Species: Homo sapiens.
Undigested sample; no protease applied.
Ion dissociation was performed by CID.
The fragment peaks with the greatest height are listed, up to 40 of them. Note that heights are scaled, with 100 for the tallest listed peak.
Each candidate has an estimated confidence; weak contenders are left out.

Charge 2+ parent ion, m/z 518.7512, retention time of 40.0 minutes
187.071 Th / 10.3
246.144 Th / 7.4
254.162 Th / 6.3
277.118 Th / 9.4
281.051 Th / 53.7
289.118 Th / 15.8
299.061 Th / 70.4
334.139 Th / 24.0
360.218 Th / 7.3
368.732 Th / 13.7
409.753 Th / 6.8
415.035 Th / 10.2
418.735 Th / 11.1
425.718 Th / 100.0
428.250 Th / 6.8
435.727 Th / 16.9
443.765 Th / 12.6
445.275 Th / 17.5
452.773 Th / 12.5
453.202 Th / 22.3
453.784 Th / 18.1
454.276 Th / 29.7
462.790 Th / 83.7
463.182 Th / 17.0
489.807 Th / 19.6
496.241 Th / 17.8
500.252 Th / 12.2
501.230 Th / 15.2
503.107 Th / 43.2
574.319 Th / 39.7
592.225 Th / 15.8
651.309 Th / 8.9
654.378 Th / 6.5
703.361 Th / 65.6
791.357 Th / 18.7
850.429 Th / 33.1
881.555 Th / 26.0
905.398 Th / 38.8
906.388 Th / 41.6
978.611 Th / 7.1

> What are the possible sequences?
DAFEEKANI
Confidence in the match: very strong

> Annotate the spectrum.
| m/z | ion |
|---|---|
| 187.071 | b2 |
| 246.144 | y2 |
| 277.118 | internal FE |
| 334.139 | b3 |
| 425.718 | y7++ |
| 428.250 | y4-NH3 |
| 445.275 | y4 |
| 453.202 | b8++ |
| 463.182 | b4 |
| 574.319 | y5 |
| 592.225 | b5 |
| 703.361 | y6 |
| 791.357 | b7 |
| 850.429 | y7 |
| 905.398 | b8 |

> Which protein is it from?
Myosin light chain kinase, smooth muscle (MYLK, Q15746), residues 1526 to 1534.

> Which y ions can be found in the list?
y2, y4, y5, y6 and y7.

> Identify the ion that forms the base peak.
m/z 425.718 is y7++: the last 7 residues (FEEKANI), charge 2+.